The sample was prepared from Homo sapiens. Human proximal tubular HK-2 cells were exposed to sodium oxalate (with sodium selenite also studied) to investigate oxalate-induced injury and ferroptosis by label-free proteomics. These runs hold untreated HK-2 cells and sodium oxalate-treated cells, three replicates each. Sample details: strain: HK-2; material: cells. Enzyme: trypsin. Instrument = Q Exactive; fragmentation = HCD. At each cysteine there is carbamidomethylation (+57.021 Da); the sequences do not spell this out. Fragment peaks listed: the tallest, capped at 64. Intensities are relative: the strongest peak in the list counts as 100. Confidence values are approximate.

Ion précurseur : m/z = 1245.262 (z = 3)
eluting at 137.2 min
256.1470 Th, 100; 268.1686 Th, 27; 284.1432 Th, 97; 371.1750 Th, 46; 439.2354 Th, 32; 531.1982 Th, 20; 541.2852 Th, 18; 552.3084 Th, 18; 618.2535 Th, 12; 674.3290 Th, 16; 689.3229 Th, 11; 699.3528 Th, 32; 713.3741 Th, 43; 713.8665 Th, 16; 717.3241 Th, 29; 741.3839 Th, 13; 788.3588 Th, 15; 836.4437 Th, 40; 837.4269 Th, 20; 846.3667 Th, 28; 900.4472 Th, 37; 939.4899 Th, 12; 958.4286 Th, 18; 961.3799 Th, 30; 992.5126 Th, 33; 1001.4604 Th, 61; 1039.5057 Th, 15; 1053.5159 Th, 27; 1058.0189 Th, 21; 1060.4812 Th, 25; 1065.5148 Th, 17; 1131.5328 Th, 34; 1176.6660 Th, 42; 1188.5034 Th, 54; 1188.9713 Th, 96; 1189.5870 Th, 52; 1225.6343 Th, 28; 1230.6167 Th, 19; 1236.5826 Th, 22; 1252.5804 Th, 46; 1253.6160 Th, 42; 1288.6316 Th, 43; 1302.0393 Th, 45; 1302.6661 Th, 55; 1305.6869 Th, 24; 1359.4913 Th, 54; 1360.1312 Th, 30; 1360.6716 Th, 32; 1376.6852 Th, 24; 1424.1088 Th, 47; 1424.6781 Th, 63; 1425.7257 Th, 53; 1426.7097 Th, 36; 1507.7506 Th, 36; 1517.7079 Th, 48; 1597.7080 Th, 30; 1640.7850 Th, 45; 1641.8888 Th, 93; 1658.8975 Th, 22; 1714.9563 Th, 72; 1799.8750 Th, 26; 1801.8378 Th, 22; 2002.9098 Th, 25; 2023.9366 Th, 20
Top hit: GLPWSCSVEDVQNFLSDCTIHD[Dehydrated]GAAGVHFIYTR
ID confidence: 0.35
Observed mass: 3732.764 Da
Interpreted peaks:
256.1470 Th, 100 unknown; 268.1686 Th, 27 b3+; 284.1432 Th, 97 unknown; 371.1750 Th, 46 int PWS; 439.2354 Th, 32 y3+; 531.1982 Th, 20 unknown; 541.2852 Th, 18 b5+; 552.3084 Th, 18 y4+; 618.2535 Th, 12 unknown; 674.3290 Th, 16 unknown; 689.3229 Th, 11 unknown; 699.3528 Th, 32 unknown; 713.3741 Th, 43 unknown; 713.8665 Th, 16 unknown; 717.3241 Th, 29 unknown; 741.3839 Th, 13 unknown; 788.3588 Th, 15 unknown; 836.4437 Th, 40 y6+; 837.4269 Th, 20 unknown; 846.3667 Th, 28 unknown; 900.4472 Th, 37 y16++; 939.4899 Th, 12 unknown; 958.4286 Th, 18 unknown; 961.3799 Th, 30 unknown; 992.5126 Th, 33 y8+; 1001.4604 Th, 61 y18++; 1039.5057 Th, 15 unknown; 1053.5159 Th, 27 unknown; 1058.0189 Th, 21 y19++; 1060.4812 Th, 25 unknown; 1065.5148 Th, 17 unknown; 1131.5328 Th, 34 y20++; 1176.6660 Th, 42 unknown; 1188.5034 Th, 54 unknown; 1188.9713 Th, 96 unknown; 1189.5870 Th, 52 unknown; 1225.6343 Th, 28 unknown; 1230.6167 Th, 19 unknown; 1236.5826 Th, 22 unknown; 1252.5804 Th, 46 y22++; 1253.6160 Th, 42 unknown; 1288.6316 Th, 43 y12+; 1302.0393 Th, 45 unknown; 1302.6661 Th, 55 unknown; 1305.6869 Th, 24 unknown; 1359.4913 Th, 54 unknown; 1360.1312 Th, 30 unknown; 1360.6716 Th, 32 unknown; 1376.6852 Th, 24 unknown; 1424.1088 Th, 47 unknown; 1424.6781 Th, 63 unknown; 1425.7257 Th, 53 y13+; 1426.7097 Th, 36 unknown; 1507.7506 Th, 36 unknown; 1517.7079 Th, 48 unknown; 1597.7080 Th, 30 unknown; 1640.7850 Th, 45 unknown; 1641.8888 Th, 93 unknown; 1658.8975 Th, 22 unknown; 1714.9563 Th, 72 unknown; 1799.8750 Th, 26 y16+; 1801.8378 Th, 22 b16-H2O+; 2002.9098 Th, 25 unknown; 2023.9366 Th, 20 unknown